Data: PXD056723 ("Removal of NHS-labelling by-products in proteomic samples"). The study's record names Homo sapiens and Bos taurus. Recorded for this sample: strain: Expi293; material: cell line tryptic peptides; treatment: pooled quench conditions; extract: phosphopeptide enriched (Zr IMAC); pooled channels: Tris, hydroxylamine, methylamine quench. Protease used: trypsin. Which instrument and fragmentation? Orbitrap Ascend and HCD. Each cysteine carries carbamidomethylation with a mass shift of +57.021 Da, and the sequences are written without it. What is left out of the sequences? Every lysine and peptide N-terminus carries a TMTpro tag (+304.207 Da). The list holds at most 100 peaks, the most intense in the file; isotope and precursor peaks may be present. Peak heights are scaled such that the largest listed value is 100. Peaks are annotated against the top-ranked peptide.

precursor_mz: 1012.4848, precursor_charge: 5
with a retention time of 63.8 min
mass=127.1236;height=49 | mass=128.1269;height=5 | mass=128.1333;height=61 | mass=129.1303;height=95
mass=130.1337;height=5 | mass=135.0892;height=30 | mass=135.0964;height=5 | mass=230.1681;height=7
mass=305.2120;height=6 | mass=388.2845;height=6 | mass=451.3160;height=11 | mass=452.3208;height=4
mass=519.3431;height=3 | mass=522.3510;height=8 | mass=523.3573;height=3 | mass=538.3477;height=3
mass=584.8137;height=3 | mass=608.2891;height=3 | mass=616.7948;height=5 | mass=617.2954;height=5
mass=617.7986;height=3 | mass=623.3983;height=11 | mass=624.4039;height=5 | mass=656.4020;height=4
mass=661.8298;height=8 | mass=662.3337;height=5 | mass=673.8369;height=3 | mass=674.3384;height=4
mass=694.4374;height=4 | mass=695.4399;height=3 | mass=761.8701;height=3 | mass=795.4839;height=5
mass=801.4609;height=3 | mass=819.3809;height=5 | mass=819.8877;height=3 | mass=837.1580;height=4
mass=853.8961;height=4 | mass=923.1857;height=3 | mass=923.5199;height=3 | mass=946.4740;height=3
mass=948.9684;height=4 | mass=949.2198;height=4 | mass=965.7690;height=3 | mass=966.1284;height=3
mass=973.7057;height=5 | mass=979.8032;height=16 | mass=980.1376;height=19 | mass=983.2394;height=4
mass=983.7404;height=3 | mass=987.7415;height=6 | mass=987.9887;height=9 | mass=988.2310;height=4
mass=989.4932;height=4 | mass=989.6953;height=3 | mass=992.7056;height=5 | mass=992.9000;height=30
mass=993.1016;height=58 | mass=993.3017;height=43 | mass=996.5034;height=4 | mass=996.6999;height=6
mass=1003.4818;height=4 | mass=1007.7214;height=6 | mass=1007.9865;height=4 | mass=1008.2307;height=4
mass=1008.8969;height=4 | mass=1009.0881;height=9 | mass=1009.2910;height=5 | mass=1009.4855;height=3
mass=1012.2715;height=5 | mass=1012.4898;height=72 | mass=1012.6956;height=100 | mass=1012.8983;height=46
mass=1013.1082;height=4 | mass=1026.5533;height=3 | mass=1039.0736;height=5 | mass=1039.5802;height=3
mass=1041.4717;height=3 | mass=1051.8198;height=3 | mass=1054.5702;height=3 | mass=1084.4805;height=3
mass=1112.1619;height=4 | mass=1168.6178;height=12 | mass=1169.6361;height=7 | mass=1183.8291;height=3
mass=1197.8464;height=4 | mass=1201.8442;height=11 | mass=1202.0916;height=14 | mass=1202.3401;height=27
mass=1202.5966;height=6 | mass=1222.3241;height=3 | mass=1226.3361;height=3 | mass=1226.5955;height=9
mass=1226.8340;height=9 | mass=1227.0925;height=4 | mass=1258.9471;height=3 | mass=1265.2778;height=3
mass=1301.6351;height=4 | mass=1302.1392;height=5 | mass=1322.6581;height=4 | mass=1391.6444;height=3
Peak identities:
451.3160 y1
538.3477 y2
1168.6178 y8
584.8137 y8^2
1039.0736 y13^2
837.1580 y14^3
923.1857 y16^3
1322.6581 b8
661.8298 b8^2
761.8701 b10^2
819.3809 b11^2
1391.6444 b28^3
853.8961 b12-98^2
694.4374 a3
992.9000 prec-98^5
1008.8969 prec-18^5
1009.0881 prec-17^5
1012.4898 prec^5
305.2120 intact tag
127.1236 reporter
128.1269 reporter
128.1333 reporter
129.1303 reporter
130.1337 reporter
452.3208 y1 isotope
662.3337 b8^2 isotope
695.4399 a3 isotope
819.8877 b11^2 isotope
923.5199 y16^3 isotope
993.1016 prec-98^5 isotope
993.3017 prec-98^5 2nd isotope
1009.2910 prec-17^5 isotope
1009.4855 prec-17^5 2nd isotope
1012.6956 prec^5 isotope
1012.8983 prec^5 2nd isotope
1039.5802 y13^2 isotope
Hits:
* FRNQVEEDAEDS(+79.97)GEADDEEKPEIHKPGQNSFSK	0.90
Modified residues: phosphorylation on S12 | Theoretical neutral mass: 5057.4674 Da | Mass error: -15.8 ppm | Share of listed intensity explained: 64% | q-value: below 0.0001 | Neutral mass: 5057.388 Da | Order taken from the database: F1-D8, A9-E10, S12-D17, P21-K25, P26-Q28, N29-F31